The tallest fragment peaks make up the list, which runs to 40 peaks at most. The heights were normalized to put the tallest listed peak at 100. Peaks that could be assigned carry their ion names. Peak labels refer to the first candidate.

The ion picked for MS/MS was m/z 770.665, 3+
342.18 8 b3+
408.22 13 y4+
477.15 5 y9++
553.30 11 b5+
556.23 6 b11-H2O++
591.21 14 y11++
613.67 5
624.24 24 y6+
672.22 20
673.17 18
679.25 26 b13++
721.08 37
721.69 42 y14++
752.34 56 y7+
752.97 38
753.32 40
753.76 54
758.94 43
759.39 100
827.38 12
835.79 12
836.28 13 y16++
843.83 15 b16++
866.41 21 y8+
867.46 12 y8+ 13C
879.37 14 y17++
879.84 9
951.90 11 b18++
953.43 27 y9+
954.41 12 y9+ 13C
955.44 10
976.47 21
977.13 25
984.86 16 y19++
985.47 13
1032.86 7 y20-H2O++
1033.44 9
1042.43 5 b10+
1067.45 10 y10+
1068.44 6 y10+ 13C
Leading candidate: LNNPNSNNSSSNNSNQDTSSSK
Confidence: 99%
Modified residues: none | Share of listed intensity explained: 44% | Backbone bonds with an ion: 12 of 21 | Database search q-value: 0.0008 | Protein match: Nuclear polyadenylated RNA-binding protein 4 (HRP1, Q99383) | Taxon: Saccharomyces cerevisiae

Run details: Sampled organism(s): Saccharomyces cerevisiae. Sample details: material: Rad3-protein A immunoprecipitate (TFIIH) from whole-cell extract; medium: CSM minus leucine; extract: IgG pull-down, TEV elution, trypsin digest. The peptides come from proteins digested with trypsin. The instrument was Orbitrap Eclipse. MS2 resolution: low (0.5 m/z tolerance).